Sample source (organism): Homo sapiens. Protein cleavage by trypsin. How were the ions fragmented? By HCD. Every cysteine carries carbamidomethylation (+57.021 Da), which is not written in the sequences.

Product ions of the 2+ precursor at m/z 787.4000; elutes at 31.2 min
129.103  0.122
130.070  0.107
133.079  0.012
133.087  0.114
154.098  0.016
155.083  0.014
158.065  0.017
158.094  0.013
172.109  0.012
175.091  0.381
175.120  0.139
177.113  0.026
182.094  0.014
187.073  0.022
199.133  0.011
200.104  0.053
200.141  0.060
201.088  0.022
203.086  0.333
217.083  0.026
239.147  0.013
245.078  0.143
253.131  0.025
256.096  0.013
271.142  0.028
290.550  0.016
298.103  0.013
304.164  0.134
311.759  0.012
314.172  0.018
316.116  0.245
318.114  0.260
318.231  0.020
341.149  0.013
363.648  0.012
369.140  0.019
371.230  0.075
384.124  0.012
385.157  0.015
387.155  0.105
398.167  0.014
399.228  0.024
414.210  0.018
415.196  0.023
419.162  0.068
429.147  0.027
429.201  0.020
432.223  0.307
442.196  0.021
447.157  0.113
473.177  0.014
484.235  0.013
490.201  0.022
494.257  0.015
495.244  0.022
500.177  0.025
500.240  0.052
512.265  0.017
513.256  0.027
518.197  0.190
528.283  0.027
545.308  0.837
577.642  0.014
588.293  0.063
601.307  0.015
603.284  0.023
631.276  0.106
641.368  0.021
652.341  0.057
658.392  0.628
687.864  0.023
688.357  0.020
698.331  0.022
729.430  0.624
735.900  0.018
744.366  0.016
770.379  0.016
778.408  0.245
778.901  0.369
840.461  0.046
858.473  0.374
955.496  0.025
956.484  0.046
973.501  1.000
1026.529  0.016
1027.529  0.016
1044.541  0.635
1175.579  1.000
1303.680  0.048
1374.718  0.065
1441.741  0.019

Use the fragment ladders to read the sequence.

Precursor m/z 787.4000 at 2+ works out to 1572.785 Da neutral mass.

Here is the y series, read from the C-terminus and starting from water plus a proton (19.018):
y1 175.120: +156.102 = R
y2 304.164: +129.044 = E
y3 432.223: +128.059 = Q
y4 545.308: +113.085 = L/I
y5 658.392: +113.084 = L/I
y6 729.430: +71.038 = A
y7 858.473: +129.043 = E
y8 973.501: +115.028 = D
y9 1044.541: +71.040 = A
y10 1175.579: +131.038 = M
y11 1303.680: +128.101 = K
y12 1374.718: +71.038 = A
Going from the last y ion to the whole peptide (MH+): 199.07 = residues left unassigned

Start at 1.007 (a proton) and follow the b series from the N-terminus:
b2 200.104: +199.097 = a gap (could be A + Q, in either order)
b3 271.142: +71.038 = A

Sequence with mass gaps: [gap 199.097]AKMADEALLQER. L = Leu or Ile.

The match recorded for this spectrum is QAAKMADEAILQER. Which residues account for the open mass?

- QA: calculated 199.096, observed 199.097
The peptide's calculated mass is 1572.793 Da.

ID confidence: fairly high
Identified fragments: y1-NH3 (158.09) | a2 (172.11) | internal MA-CO (175.09) | y1 (175.12) | b2-H2O (182.09) | internal AD (187.07) | b2 (200.10) | internal AK (200.14) | internal EA (201.09) | internal MA (203.09) | internal DE-CO (217.08) | internal DE (245.08) | b3-H2O (253.13) | b3 (271.14) | internal ADE-H2O (298.10) | y2 (304.16) | internal EAI (314.17) | internal ADE (316.12) | internal MAD (318.11) | internal ADEA (387.16) | y3-H2O (414.21) | y3-NH3 (415.20) | internal DEAI (429.20) | y3 (432.22) | internal MADE (447.16) | b5-H2O (512.27) | b5-NH3 (513.26) | y4-NH3 (528.28) | y4 (545.31) | y10++ (588.29) | y5-NH3 (641.37) | y11++ (652.34) | y5 (658.39) | y12++ (687.86) | b7-H2O (698.33) | y6 (729.43) | parent-H2O++ (778.41) | parent-NH3++ (778.90) | y7-H2O (840.46) | y7 (858.47) | y8-H2O (955.50) | y8 (973.50) | y9-H2O (1026.53) | y9-H2O 13C (1027.53) | y9 (1044.54) | y10 (1175.58) | y11 (1303.68) | y12 (1374.72)